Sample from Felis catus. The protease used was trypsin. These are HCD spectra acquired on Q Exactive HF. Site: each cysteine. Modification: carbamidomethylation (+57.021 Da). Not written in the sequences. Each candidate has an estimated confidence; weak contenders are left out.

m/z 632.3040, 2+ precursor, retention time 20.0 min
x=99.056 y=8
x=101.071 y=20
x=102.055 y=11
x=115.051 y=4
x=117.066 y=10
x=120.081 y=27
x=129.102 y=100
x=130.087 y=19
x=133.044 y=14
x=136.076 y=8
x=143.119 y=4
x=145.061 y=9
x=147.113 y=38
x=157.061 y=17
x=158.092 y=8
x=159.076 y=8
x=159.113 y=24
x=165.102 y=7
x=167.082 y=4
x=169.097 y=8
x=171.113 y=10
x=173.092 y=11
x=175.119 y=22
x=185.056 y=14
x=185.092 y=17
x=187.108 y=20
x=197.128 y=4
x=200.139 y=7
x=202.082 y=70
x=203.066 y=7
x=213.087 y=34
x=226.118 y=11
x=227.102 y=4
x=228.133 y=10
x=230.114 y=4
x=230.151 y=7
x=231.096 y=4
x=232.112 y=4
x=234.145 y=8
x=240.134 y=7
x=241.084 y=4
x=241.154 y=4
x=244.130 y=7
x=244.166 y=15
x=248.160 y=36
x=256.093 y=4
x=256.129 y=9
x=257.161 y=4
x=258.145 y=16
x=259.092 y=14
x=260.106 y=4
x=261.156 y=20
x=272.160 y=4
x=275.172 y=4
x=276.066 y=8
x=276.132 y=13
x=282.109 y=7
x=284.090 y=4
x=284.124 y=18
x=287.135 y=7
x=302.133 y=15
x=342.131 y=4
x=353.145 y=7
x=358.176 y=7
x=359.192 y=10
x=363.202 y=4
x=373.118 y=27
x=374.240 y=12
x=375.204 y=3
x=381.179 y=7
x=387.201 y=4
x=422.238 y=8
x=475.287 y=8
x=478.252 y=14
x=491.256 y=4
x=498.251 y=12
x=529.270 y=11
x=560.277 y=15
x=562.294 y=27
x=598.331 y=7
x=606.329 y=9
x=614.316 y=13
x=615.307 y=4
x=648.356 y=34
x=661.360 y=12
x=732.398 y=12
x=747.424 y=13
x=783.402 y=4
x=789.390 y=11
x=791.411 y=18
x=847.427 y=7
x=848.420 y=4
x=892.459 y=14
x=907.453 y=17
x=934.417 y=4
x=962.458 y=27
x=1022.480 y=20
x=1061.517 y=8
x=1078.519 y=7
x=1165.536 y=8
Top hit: GSPDCVGLTETK - 99%
Modifications: only the fixed ones; Formula: C51H86N14O21S; Theoretical neutral mass: 1262.5813 Da; Precursor error: +9.6 ppm; Share of listed intensity explained: 28%; Bond coverage: 8 of 11; Taxon: Felis catus; Measured neutral mass: 1262.593 Da
Matched peaks: y1 +K (147.113) | y2 +T (248.160) | y4 +TE (478.252) | y6 +GL (648.356) | y7 +V (747.424) | y8 +C (907.453) | y9 +D (1022.480) | b2 +GS (145.061) | y1-H2O (129.102) | y1-NH3 (130.087) | y2-H2O (230.151) | y3-H2O (359.192) | a2 (117.066) | imm(E) (102.055) | imm(C(cam)) (133.044)
Probable second peptide in the scan: VSDATGQMNLTK (2+, m/z 632.80): b2 (187.108) | b3 (302.133) | y4 (475.287) | y5 (606.329) | y7 (791.411) | y8 (892.459) | y10 (1078.519)